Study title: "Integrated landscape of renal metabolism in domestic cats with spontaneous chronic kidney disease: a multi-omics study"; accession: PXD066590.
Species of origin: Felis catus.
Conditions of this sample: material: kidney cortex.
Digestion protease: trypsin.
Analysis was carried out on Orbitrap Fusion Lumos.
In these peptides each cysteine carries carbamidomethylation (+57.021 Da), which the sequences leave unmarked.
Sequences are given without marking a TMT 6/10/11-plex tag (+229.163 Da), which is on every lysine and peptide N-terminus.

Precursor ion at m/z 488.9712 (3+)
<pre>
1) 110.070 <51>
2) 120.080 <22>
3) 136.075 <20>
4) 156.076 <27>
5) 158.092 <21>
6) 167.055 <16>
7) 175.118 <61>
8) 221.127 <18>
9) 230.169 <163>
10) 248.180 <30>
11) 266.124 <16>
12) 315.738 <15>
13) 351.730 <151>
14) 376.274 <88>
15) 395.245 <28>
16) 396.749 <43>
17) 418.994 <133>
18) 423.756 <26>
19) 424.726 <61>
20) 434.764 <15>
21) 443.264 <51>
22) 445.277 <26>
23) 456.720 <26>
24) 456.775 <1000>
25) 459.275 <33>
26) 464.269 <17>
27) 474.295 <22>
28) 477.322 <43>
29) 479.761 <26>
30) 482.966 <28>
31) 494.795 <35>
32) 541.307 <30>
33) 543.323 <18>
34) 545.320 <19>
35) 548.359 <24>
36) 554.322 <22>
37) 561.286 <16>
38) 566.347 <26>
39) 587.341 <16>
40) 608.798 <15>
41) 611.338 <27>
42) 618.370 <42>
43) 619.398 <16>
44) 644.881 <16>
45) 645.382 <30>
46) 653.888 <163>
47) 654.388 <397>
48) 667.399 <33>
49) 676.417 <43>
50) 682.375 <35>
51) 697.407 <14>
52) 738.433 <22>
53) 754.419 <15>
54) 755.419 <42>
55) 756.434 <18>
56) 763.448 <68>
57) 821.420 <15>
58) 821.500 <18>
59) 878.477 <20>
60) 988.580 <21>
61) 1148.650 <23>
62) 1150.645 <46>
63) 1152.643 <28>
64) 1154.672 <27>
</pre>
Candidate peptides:
  KDSGAATK	firm
Mods: only the fixed ones | Elemental formula: C55[13C]12H116N13[15N]3O19 | Mass error: +0.1 ppm | Intensity explained: 22% | Bond coverage: 7 of 7 | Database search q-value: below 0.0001 | Precursor neutral mass: 1463.892 Da | Stretches of unproven order: none
What each peak is:
<pre>
1) 110.070 <51> = none
2) 120.080 <22> = none
3) 136.075 <20> = none
4) 156.076 <27> = none
5) 158.092 <21> = none
6) 167.055 <16> = none
7) 175.118 <61> = none
8) 221.127 <18> = none
9) 230.169 <163> = whole tag
10) 248.180 <30> = none
11) 266.124 <16> = none
12) 315.738 <15> = none
13) 351.730 <151> = b2++
14) 376.274 <88> = y1
15) 395.245 <28> = b3++
16) 396.749 <43> = none
17) 418.994 <133> = none
18) 423.756 <26> = b4++
19) 424.726 <61> = none
20) 434.764 <15> = none
21) 443.264 <51> = none
22) 445.277 <26> = none
23) 456.720 <26> = none
24) 456.775 <1000> = none
25) 459.275 <33> = b5++
26) 464.269 <17> = none
27) 474.295 <22> = none
28) 477.322 <43> = y2
29) 479.761 <26> = none
30) 482.966 <28> = precursor-H2O+++
31) 494.795 <35> = b6++
32) 541.307 <30> = none
33) 543.323 <18> = none
34) 545.320 <19> = b7++
35) 548.359 <24> = y3
36) 554.322 <22> = none
37) 561.286 <16> = none
38) 566.347 <26> = none
39) 587.341 <16> = none
40) 608.798 <15> = none
41) 611.338 <27> = none
42) 618.370 <42> = none
43) 619.398 <16> = y4
44) 644.881 <16> = none
45) 645.382 <30> = none
46) 653.888 <163> = none
47) 654.388 <397> = none
48) 667.399 <33> = none
49) 676.417 <43> = y5
50) 682.375 <35> = none
51) 697.407 <14> = none
52) 738.433 <22> = none
53) 754.419 <15> = none
54) 755.419 <42> = none
55) 756.434 <18> = none
56) 763.448 <68> = y6
57) 821.420 <15> = none
58) 821.500 <18> = none
59) 878.477 <20> = y7
60) 988.580 <21> = b6
61) 1148.650 <23> = none
62) 1150.645 <46> = none
63) 1152.643 <28> = none
64) 1154.672 <27> = none
</pre>